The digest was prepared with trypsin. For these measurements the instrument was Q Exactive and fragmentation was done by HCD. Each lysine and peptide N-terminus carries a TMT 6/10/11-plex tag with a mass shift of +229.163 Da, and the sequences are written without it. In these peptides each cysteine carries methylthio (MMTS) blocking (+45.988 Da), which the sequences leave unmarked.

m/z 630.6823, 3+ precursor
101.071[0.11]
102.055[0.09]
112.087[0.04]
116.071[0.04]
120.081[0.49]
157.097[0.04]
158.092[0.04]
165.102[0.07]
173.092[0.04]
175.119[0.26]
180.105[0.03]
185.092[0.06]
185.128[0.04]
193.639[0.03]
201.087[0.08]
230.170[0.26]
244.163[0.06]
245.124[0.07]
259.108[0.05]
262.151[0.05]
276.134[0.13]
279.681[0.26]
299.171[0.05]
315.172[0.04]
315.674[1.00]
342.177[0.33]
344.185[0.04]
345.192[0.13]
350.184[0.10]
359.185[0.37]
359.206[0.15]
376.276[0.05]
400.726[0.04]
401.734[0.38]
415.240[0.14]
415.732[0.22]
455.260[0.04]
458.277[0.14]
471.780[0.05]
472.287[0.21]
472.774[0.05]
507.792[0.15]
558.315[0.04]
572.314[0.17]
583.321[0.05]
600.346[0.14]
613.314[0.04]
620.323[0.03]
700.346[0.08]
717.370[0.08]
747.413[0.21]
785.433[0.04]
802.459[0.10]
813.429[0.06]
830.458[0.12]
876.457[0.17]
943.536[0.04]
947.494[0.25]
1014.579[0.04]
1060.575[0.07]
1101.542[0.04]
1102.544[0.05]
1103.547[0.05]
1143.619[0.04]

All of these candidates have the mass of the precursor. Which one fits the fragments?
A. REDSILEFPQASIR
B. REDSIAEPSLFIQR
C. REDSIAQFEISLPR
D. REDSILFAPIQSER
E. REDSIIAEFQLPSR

E, peptide REDSIIAEFQLPSR. The counts of b and y ions that match are 10 for A, 8 for B, 9 for C, 10 for D and 21 for E.

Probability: 99%
Assignments: 175.119 = y1 +R, 262.151 = y2 +S, 359.206 = y3 +P, 180.105 = y3 2+, 472.287 = y4 +L, 600.346 = y5 +Q, 747.413 = y6 +F, 876.457 = y7 +E, 947.494 = y8 +A, 1060.575 = y9 +I, 193.639 = b1 2+ +R, 315.674 = b3 2+ +ED, 717.370 = b4 +S, 359.185 = b4 2+, 830.458 = b5 +I, 415.732 = b5 2+, 943.536 = b6 +I, 1014.579 = b7 +A, 507.792 = b7 2+, 1143.619 = b8 +E, 572.314 = b8 2+, 158.092 = y1-NH3, 245.124 = y2-NH3, 342.177 = y3-NH3, 455.260 = y4-NH3, 583.321 = y5-NH3, 613.314 = b3-NH3, 700.346 = b4-NH3, 350.184 = b4-H2O 2+, 813.429 = b5-NH3, 802.459 = a5, 157.097 = internal PS-CO, 173.092 = internal AE-CO, 185.092 = internal PS, 185.128 = internal IA, 201.087 = internal AE, 276.134 = internal FQ, 101.071 = Imm-Q, 102.055 = Imm-E, 112.087 = Imm-R-NH3, 120.081 = Imm-F, 230.170 = tag ion